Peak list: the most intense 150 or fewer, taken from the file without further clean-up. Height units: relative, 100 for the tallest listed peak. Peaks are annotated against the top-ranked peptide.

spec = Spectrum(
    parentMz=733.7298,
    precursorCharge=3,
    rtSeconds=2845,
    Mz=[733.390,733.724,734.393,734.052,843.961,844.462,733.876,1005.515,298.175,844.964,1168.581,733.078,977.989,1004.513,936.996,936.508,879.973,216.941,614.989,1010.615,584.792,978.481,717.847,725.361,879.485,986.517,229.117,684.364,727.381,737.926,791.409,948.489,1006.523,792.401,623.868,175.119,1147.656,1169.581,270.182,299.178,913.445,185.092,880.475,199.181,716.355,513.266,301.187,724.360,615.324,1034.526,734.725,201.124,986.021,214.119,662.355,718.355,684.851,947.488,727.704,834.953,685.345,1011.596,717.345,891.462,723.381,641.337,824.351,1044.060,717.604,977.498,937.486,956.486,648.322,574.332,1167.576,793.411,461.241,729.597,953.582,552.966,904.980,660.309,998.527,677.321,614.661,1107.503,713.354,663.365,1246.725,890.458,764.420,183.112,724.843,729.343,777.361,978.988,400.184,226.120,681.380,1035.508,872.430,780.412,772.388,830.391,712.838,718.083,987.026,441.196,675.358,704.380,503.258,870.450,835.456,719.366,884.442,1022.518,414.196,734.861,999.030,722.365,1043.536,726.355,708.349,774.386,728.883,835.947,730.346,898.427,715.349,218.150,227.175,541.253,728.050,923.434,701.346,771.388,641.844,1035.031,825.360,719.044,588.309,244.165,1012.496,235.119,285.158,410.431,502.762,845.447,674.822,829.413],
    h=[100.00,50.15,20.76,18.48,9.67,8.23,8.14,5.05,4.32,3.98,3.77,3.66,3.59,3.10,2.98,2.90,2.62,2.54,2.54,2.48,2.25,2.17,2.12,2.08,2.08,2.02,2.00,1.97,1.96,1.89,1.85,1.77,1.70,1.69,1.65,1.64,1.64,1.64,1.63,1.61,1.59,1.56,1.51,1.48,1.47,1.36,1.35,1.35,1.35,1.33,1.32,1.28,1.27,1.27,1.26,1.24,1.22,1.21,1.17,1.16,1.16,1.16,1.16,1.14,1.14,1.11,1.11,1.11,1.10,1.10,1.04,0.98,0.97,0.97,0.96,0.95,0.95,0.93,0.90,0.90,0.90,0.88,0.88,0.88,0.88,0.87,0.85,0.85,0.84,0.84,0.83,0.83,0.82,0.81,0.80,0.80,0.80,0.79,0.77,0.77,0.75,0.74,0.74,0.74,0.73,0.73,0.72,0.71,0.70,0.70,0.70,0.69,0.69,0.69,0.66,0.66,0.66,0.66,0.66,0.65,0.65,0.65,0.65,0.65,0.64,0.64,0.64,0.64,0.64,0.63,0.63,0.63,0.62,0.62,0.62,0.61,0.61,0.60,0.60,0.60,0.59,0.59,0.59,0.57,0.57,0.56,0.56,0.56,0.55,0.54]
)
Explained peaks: 244.165: y2 +PK, 301.187: y3 +G, 953.582: y9, 1010.615: y10 +G, 1147.656: y11 +H, 574.332: y11 2+, 1246.725: y12 +V, 623.868: y12 2+, 681.380: y13 2+ +D, 737.926: y14 2+ +I, 843.961: y16 2+ +PD, 879.485: y17 2+ +A, 936.508: y18 2+ +N, 986.021: y19 2+ +V, 1043.536: y20 2+ +D, 229.117: b2 +LD, 513.266: b5 +VNA, 725.361: b7 +PD, 829.413: b16 2+, 834.953: y16-H2O 2+, 1034.526: b10-H2O, 1035.508: b10-NH3, 201.124: a2, 728.050: precursor-NH3 3+, 285.158: VNA internal, 400.184: DVNA internal, 441.196: PDID internal, 677.321: PDIDVH internal, 835.456: y16-H2O 2+ isotope, 844.462: y16 2+ isotope, 844.964: y16 2+ 2nd isotope, 986.517: y19 2+ isotope, 987.026: y19 2+ 2nd isotope
Candidate sequences: {"LDVNAPDIDVHGPEGKLKGPK": "99%"}
Formula: C97H159N27O31
Theoretical neutral mass: 2198.1695 Da
Mass error: -0.9 ppm
Intensity explained: 15%
Bond coverage: 14 of 20
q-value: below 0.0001
From protein: AHNAK nucleoprotein (Ahnak, E9Q616)
Protein positions: 2988-3008
Species: Mus musculus
Residues whose order the peaks leave open: P6-D7, P13-K16, L17-K18, P20-K21

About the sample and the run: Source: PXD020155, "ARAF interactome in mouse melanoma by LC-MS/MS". The sample comes from Mus musculus. Sample details: strain: NRAS-mutated mouse melanoma cells; material: cultured melanoma cells; medium: HAM F-12 with 10% fetal bovine serum; extract: anti-ARAF immunoprecipitation, on-bead tryptic digest. Digested with trypsin. Spectra were recorded on Q Exactive HF-X using HCD fragmentation.